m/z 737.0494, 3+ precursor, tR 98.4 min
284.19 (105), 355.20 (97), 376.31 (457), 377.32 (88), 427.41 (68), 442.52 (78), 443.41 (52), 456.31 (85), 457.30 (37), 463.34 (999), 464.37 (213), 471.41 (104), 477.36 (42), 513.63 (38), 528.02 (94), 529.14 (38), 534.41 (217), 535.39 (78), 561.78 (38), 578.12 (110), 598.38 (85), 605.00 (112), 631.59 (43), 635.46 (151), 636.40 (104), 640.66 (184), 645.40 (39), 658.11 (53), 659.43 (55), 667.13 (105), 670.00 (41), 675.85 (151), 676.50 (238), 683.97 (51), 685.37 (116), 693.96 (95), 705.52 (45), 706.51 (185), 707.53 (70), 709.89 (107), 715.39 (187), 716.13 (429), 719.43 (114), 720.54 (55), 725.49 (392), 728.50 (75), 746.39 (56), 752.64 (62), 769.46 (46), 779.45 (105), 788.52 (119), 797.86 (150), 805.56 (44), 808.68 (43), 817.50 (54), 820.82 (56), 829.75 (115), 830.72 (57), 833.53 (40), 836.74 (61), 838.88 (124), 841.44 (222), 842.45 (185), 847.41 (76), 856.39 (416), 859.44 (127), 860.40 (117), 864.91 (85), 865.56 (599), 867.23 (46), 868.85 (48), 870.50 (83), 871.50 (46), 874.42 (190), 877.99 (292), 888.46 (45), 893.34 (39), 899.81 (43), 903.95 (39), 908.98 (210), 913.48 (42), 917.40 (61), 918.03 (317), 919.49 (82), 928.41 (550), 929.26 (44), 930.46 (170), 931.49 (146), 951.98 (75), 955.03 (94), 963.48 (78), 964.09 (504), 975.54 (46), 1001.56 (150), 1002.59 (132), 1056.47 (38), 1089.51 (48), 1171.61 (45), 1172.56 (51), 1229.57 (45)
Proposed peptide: (+42.01)-AAVATC(+57.02)GSVAASTGSAVATASK(+229.16)
How sure: very high
Mods: acetylation on the N-terminus, carbamidomethylation on C6 and a TMT 6/10/11-plex tag on K22
Precursor error: +0.2 ppm
Share of listed intensity explained: 39%
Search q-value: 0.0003
From protein: Elongator complex protein 4 (ELP4, Q96EB1)
Location: 2-23
Precursor neutral mass: 2208.126 Da
Order taken from the database: A1-V3, C6-S8, S12-A16
Peak annotations:
284.19,b(3)
355.20,b(4)
376.31,y(1)
377.32,y(1) M+1
456.31,b(5)
463.34,y(2)
464.37,y(2) M+1
534.41,y(3)
535.39,y(3) M+1
598.38,b(6)-H2O
605.00,y(11)^2
635.46,y(4)
640.66,y(12)^2
645.40,a(7)
675.85,y(13)^2
693.96,b(16)-H2O^2
706.51,y(5)
707.53,y(5) M+1
725.49,y(14)^2
805.56,y(6)
841.44,b(9)-H2O
859.44,b(9)
928.41,y(18)^2
930.46,b(10)
1001.56,b(11)
1171.61,b(13)-H2O

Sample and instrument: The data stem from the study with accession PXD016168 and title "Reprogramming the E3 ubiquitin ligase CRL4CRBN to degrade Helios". Material from Homo sapiens was analysed. The sample: run type: fraction series; strain: Jurkat; material: cells; health: T-cell acute lymphoblastic leukemia cell line; time: 4 hours; tmt channels: vehicle (DMSO) x3, ALV1 1 µM, ALV2 1 µM; fraction: 14. The digesting enzyme was trypsin. For these measurements the instrument was Orbitrap Fusion Lumos and fragmentation was done by CID. Fragments were measured at unit resolution, so match them within 0.5 m/z.